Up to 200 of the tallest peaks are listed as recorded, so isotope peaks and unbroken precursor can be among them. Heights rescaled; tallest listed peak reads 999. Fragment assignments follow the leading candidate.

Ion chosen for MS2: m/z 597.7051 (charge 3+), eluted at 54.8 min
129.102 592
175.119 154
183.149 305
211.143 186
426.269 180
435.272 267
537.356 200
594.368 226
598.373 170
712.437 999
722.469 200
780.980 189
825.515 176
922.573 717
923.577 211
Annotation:
y1 +R	175.119
y6	712.437
y7 +L	825.515
y8 +P	922.573
b5	537.356
b6 +G	594.368
b7 +K	722.469
b8++ +F	435.272
b8-H2O++	426.269
PL-CO internal	183.149
PL internal	211.143
y8 13C	923.577
What it could be:
- RVPALGKFPLPIEVVR - 0.90
Molecular formula: C85H143N23O19; Cleavages seen: 7 of 15; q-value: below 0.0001; Protein: Ribose-5-phosphate isomerase A (rpiA, B8GYT0); Residues: 122-137; Neutral mass: 1790.093 Da

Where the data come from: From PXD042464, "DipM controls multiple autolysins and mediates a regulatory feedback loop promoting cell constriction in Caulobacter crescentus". Sample origin: Caulobacter vibrioides. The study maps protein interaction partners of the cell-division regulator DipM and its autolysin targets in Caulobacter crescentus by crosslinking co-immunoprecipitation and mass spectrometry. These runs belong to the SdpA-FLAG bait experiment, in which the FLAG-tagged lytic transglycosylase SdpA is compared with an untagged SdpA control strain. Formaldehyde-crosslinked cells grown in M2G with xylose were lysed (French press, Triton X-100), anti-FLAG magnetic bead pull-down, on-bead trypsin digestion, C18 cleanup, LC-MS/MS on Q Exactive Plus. Recorded for this sample: strain: NA1000 derivative; material: cells; extract: anti-FLAG co-immunoprecipitation after formaldehyde crosslinking. Protein digestion was performed with trypsin. Precursors were fragmented using HCD; instrument: Q Exactive Plus.